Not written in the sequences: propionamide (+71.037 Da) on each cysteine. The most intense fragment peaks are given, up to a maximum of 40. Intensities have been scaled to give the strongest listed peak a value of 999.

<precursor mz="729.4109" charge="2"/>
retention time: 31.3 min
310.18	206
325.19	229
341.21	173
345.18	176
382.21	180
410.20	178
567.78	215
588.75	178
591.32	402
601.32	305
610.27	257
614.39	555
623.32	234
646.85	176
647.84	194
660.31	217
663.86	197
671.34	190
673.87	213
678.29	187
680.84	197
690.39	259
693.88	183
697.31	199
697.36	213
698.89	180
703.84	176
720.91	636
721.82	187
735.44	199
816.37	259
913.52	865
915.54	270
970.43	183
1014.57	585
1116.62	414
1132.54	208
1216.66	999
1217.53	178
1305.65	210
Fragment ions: [(614.39, "y5"), (913.52, "y8 +GNQ"), (1014.57, "y9 +T"), (1216.66, "y11 +TT"), (663.86, "y12-18^2+"), (325.19, "b3-18"), (720.91, "precursor-17^2+")]
ID: IQTTTGNQQVLVR - 0.85; or something unlisted - 0.15
Calculated mass: 1456.7998 Da; Mass error: +5.1 ppm; Explained intensity: 36%; Source protein: Retinol dehydrogenase 11 (RDH11, Q8TC12); Protein positions: 85-97; Organism: Homo sapiens; Termini: one end was not made by the enzyme; Order not fixed by the main ion series: I1-Q2, G6-Q8, Q9-R13

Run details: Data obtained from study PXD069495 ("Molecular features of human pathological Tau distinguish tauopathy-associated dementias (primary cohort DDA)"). Sample organism: Homo sapiens. Proteins were digested with trypsin. Spectra from timsTOF Pro.